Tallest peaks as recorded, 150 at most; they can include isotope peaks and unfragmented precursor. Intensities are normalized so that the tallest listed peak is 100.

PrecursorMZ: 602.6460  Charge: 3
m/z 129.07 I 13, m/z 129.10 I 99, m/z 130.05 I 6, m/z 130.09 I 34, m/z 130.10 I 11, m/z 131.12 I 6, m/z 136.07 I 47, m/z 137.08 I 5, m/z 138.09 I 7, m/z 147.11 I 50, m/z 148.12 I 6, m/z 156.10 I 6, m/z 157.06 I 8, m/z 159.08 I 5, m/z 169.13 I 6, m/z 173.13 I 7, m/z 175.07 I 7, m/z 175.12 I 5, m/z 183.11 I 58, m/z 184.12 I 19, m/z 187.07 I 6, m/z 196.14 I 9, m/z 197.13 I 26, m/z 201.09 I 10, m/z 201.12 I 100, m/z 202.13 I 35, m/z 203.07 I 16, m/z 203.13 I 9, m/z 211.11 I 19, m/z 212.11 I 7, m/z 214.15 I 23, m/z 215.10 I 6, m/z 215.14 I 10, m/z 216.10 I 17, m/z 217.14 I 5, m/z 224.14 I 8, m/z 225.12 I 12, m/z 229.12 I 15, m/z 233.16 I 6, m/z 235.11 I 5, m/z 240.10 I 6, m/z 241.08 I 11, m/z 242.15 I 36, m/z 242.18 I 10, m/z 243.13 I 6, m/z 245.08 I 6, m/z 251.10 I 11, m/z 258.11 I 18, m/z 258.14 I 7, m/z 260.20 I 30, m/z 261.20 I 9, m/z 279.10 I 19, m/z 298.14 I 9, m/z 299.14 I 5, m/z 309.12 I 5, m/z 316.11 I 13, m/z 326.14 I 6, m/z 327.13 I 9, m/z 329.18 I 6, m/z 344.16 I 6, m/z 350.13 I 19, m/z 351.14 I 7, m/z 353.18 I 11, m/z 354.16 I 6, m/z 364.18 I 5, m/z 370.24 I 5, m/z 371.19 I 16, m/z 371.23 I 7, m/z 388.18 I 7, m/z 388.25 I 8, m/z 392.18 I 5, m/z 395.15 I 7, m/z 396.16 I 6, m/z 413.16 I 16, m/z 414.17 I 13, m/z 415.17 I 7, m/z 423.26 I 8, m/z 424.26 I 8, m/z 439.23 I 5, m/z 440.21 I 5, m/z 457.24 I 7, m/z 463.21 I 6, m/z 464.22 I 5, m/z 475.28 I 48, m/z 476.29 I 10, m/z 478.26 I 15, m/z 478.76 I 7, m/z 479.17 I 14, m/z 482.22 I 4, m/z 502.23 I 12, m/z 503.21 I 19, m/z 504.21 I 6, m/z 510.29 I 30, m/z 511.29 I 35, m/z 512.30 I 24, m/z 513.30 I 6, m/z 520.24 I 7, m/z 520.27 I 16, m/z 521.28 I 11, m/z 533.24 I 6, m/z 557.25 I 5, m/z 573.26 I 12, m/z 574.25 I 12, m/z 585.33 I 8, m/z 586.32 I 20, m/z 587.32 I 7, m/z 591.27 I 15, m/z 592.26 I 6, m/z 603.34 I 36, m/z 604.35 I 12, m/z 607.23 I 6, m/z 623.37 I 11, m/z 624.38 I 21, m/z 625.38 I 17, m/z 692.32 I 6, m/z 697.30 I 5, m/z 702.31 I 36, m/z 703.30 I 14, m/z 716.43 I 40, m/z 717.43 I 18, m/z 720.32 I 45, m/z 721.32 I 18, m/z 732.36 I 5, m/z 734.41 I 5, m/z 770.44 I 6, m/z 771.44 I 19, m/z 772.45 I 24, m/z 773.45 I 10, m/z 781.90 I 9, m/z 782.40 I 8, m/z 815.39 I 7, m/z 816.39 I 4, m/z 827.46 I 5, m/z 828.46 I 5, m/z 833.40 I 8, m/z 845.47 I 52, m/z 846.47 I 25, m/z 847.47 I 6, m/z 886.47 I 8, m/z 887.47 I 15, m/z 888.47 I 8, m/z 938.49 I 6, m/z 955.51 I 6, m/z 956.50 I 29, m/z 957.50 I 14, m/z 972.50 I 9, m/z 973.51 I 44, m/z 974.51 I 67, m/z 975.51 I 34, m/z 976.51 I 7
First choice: QIYDAEIQELQSQIK
Estimated probability: 99%
Lower-ranked matches: -
Modifications: none | Formula: C79H128N20O28 | Calculated monoisotopic mass: 1804.9207 Da | Measured neutral mass: 1804.916 Da | Stretches of unproven order: Q1-I2, Y3-D4, L10-Q11
Peaks accounted for:
- 147.11: y1
- 260.20: y2
- 388.25: y3
- 475.28: y4
- 716.43: y6
- 845.47: y7
- 242.15: b2
- 520.24: b4
- 591.27: b5
- 720.32: b6
- 833.40: b7
- 129.10: y1-H2O
- 130.09: y1-NH3
- 242.18: y2-H2O
- 370.24: y3-H2O
- 371.23: y3-NH3
- 585.33: y5-H2O
- 586.32: y5-NH3
- 827.46: y7-H2O
- 955.51: y8-H2O
- 956.50: y8-NH3
- 478.26: y8-H2O 2+
- 224.14: b2-H2O
- 225.12: b2-NH3
- 388.18: b3-NH3
- 502.23: b4-H2O
- 503.21: b4-NH3
- 573.26: b5-H2O
- 574.25: b5-NH3
- 702.31: b6-H2O
- 815.39: b7-H2O
- 214.15: a2
- 692.32: a6
- 159.08: internal-DA-CO
- 187.07: internal-DA
- 201.09: internal-AE
- 215.14: internal-EI-CO
- 216.10: internal-QS
- 240.10: internal-QE-H2O
- 243.13: internal-EI
- 251.10: internal-YD-CO
- 258.11: internal-QE
- 279.10: internal-YD
- 316.11: internal-DAE
- 329.18: internal-LQS
- 350.13: internal-YDA
- 353.18: internal-EIQ-H2O
- 371.19: internal-EIQ
- 392.18: internal-IYD
- 457.24: internal-LQSQ
- 463.21: internal-IYDA
- 479.17: internal-YDAE
- 136.07: imm(Y)
- 130.10: y1-H2O 13C
- 137.08: imm(Y) 13C
- 148.12: y1 13C
- 261.20: y2 13C
- 351.14: internal-YDA 13C
- 476.29: y4 13C
- 478.76: y8-H2O 2+ 13C
- 504.21: b4-NH3 13C
- 587.32: y5-NH3 13C
- 703.30: b6-H2O 13C
- 717.43: y6 13C
- 721.32: b6 13C
- 816.39: b7-H2O 13C
- 828.46: y7-H2O 13C
- 846.47: y7 13C
- 847.47: y7 13C2
- 957.50: y8-NH3 13C

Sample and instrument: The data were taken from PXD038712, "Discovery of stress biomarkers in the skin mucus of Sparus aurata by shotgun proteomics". Source organism: Sparus aurata. Conditions of this sample: material: skin mucus; treatment: hypoxia. Protease: trypsin. The spectra were recorded on Q Exactive.